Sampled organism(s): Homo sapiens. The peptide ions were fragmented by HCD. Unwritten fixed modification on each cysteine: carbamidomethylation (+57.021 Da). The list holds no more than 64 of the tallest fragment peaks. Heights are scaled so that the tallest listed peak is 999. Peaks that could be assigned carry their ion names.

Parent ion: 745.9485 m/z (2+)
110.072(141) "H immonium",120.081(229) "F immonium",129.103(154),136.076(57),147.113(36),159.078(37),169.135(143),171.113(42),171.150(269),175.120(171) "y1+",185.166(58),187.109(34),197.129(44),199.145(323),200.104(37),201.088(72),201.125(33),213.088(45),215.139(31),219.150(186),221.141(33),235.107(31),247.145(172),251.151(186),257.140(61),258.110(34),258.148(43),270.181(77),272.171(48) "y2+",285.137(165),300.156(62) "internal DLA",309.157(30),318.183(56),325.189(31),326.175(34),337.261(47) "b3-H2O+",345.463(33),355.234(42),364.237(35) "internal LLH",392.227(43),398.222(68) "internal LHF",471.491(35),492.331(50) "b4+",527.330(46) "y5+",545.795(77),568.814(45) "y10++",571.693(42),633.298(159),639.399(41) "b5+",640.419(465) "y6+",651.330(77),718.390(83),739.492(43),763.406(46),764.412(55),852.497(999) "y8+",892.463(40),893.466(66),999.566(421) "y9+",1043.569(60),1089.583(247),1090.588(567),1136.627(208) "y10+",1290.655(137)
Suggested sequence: KLLHFPDLAALPR
Certainty: confident
Other possibilities: none close
Calculated mass: 1489.8769 Da
Mass error: +3.7 ppm
Matched intensity: 41%
Bonds covered: 7 of 12
Order not shown by the fragments: K1-L3, P6-D7, A9-L11